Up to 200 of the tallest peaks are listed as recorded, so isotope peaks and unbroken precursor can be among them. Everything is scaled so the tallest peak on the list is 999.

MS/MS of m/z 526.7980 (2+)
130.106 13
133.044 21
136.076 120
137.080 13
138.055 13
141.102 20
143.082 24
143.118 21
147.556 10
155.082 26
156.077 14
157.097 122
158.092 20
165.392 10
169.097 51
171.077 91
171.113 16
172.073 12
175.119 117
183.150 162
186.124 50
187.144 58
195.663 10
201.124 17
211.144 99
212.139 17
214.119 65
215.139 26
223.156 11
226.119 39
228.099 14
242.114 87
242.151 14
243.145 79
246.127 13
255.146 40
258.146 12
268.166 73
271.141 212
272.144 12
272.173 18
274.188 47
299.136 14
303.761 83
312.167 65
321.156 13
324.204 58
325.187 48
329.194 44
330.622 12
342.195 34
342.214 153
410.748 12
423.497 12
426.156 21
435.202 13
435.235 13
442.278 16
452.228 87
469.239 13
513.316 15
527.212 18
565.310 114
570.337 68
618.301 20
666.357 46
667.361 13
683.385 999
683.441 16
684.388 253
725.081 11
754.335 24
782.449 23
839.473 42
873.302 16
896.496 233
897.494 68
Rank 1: GVGGVP[Oxidation]GALGPR, probability 90%
Mods: oxidation on P6; Chemical formula: C45H77N15O14; Calculated monoisotopic mass: 1051.5774 Da; Matched intensity: 65%; Bond coverage: 10 of 11; Protein: Collagen type VIII alpha 1 chain (COL8A1, A0A9L0R2P1); Position in protein: 355-366; Protein's organism: Equus caballus; Measured neutral mass: 1051.581 Da; Order not shown by the fragments: G1-V2
Peak annotations:
y7	683.385
y7 13C	684.388
y10	896.496
b4	271.141
b2	157.097
y1	175.119
internal-P[Oxidation]G	171.077
internal-P[Oxidation]GA	242.114
a4	243.145
internal-LGP	268.166
y6	570.337
y10 13C	897.494
b3	214.119
y3-NH3	312.167
a3	186.124
y7-NH3	666.357
y3	329.194
y9	839.473
y2-NH3	255.146
y7++	342.195
internal-GP	155.082
internal-P[Oxidation]G-CO	143.082
y8	782.449
internal-LG-CO	143.118
y1-NH3	158.092
y2	272.173
y4	442.278
internal-LG	171.113
y5	513.316
internal-GAL	242.151
y7-NH3 13C	667.361
b4 13C	272.144

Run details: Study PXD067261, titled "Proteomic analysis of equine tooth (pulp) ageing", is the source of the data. Sample: Equus caballus. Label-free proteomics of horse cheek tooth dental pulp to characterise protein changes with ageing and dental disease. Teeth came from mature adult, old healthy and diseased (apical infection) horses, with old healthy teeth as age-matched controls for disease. The proteins had been digested by trypsin. MS/MS acquired on Q Exactive HF.